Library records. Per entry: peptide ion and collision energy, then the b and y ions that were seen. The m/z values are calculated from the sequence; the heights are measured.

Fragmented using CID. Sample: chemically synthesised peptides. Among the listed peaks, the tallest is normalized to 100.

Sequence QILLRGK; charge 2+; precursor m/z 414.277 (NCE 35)
(147.11 4) y(1)
(204.13 4) y(2)
(237.16 1) y(4)²⁺
(242.15 20) b(2)
(293.71 10) y(5)²⁺
(312.71 1) b(5)²⁺
(341.22 41) b(6)²⁺
(350.25 5) y(6)²⁺
(355.23 8) b(3)
(360.24 15) y(3)
(468.32 3) b(4)
(473.32 26) y(4)
(586.40 100) y(5)
(624.42 3) b(5)
(681.44 28) b(6)
(699.49 14) y(6)

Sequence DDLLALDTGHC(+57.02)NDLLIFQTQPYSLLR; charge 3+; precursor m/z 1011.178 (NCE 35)
(288.20 1) y(2)
(326.19 1) y(5)²⁺
(344.15 1) b(3)
(374.72 1) y(6)²⁺
(401.29 4) y(3)
(438.75 1) y(7)²⁺
(457.23 1) b(4)
(488.32 7) y(4)
(489.27 2) y(8)²⁺
(526.26 1) b(10)²⁺
(528.27 2) b(5)
(553.30 2) y(9)²⁺
(606.27 1) b(11)²⁺
(626.84 7) y(10)²⁺
(641.35 3) b(6)
(651.38 3) y(5)
(663.29 1) b(12)²⁺
(683.38 2) y(11)²⁺
(720.81 13) b(13)²⁺
(739.92 2) y(12)²⁺
(748.44 100) y(6)
(756.38 2) b(7)
(777.35 31) b(14)²⁺
(796.46 1) y(13)²⁺
(833.89 56) b(15)²⁺
(857.43 1) b(8)
(876.49 45) y(7)
(890.43 44) b(16)²⁺
(914.45 2) b(9)
(963.97 22) b(17)²⁺
(977.54 38) y(8)
(991.01 4) y(16)²⁺
(1028.00 5) b(18)²⁺
(1051.51 2) b(10)
(1059.54 1) y(17)²⁺
(1078.52 64) b(19)²⁺
(1105.60 20) y(9)
(1138.58 1) y(19)²⁺
(1142.55 56) b(20)²⁺
(1191.08 3) b(21)²⁺
(1196.09 1) y(20)²⁺
(1211.54 1) b(11)
(1252.63 31) y(21)²⁺
(1252.67 31) y(10)
(1272.61 11) b(22)²⁺
(1288.15 1) y(22)²⁺
(1316.12 11) b(23)²⁺
(1325.58 2) b(12)
(1365.75 9) y(11)
(1429.21 33) b(25)²⁺
(1440.61 4) b(13)
(1458.75 1) y(25)²⁺
(1478.84 1) y(12)
(1553.69 7) b(14)
(1591.92 1) y(13)
(1666.77 12) b(15)
(1779.86 18) b(16)
(1820.99 1) y(15)
(1926.93 5) b(17)

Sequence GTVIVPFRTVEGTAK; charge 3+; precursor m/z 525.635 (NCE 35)
(159.08 2) b(2)
(218.15 1) y(2)
(253.13 1) y(5)²⁺
(258.14 4) b(3)
(319.20 1) y(3)
(353.19 1) y(7)²⁺
(371.23 9) b(4)
(376.22 1) y(4)
(431.24 3) y(8)²⁺
(435.76 1) b(8)²⁺
(470.30 13) b(5)
(486.29 1) b(9)²⁺
(504.78 19) y(9)²⁺
(505.26 19) y(5)
(535.82 1) b(10)²⁺
(553.30 20) y(10)²⁺
(567.35 1) b(6)
(600.34 1) b(11)²⁺
(602.84 27) y(11)²⁺
(604.33 2) y(6)
(659.38 100) y(12)²⁺
(679.38 1) b(13)²⁺
(705.38 1) y(7)
(708.91 28) y(13)²⁺
(714.42 4) b(7)
(861.48 1) y(8)
(870.52 1) b(8)

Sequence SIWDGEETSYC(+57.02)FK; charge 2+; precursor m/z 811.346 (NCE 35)
(294.18 3) y(2)
(387.20 2) b(3)
(403.18 1) y(6)²⁺
(454.21 12) y(3)
(502.23 4) b(4)
(532.22 1) y(8)²⁺
(559.25 1) b(5)
(617.28 15) y(4)
(618.25 5) y(10)²⁺
(688.29 6) b(6)
(704.31 17) y(5)
(711.29 100) y(11)²⁺
(805.35 7) y(6)
(817.34 1) b(7)
(918.38 5) b(8)
(934.40 19) y(7)
(1005.42 4) b(9)
(1063.44 6) y(8)
(1120.46 19) y(9)
(1168.48 3) b(10)
(1235.49 16) y(10)
(1328.51 2) b(11)
(1421.57 8) y(11)
(1475.58 2) b(12)
(1534.65 1) y(12)

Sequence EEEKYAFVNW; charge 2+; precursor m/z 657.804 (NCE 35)
(205.10 14) y(1)
(259.09 3) b(2)
(319.14 100) y(2)
(340.15 1) b(5)²⁺
(388.14 2) b(3)
(418.21 36) y(3)
(449.20 1) b(7)²⁺
(516.23 3) b(4)
(528.76 1) y(8)²⁺
(555.76 9) b(9)²⁺
(565.28 66) y(4)
(593.28 1) y(9)²⁺
(636.31 16) y(5)
(679.29 5) b(5)
(750.33 33) b(6)
(799.38 13) y(6)
(897.40 26) b(7)
(927.47 7) y(7)
(996.47 71) b(8)
(1056.51 9) y(8)
(1110.51 31) b(9)
(1185.56 1) y(9)